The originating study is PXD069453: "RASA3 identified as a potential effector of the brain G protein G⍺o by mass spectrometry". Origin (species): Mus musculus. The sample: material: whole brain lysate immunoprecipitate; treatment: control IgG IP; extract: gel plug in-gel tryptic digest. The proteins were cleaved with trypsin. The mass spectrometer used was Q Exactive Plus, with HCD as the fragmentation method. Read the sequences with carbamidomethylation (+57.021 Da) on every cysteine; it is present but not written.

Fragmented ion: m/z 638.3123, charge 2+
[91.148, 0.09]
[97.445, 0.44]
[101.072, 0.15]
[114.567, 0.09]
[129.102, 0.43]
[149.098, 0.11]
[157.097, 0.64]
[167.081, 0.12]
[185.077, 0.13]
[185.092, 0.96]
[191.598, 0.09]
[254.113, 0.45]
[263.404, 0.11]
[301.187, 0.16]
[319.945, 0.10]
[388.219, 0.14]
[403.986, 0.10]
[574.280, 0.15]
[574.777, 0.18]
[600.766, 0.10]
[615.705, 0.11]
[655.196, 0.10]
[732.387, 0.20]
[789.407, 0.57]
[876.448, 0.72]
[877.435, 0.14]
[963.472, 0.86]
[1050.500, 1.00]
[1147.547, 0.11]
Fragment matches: a2 101.072, y1-H2O 129.102, internal-PS-CO 157.097, internal-PS-H2O 167.081, internal-PS 185.092, y3 301.187, y4 388.219, y13^2+ 574.280, y13^2+ M+1 574.777, y8 732.387, y9 789.407, y10 876.448, y11 963.472, y12 1050.500, y13 1147.547
Match: GAPSSSGGSSISGPK (confidence 99%)
Chemical formula: C51H86N16O22
Protein: Serine/threonine-protein kinase DCLK2 (Dclk2, Q6PGN3)
Measured neutral mass: 1274.610 Da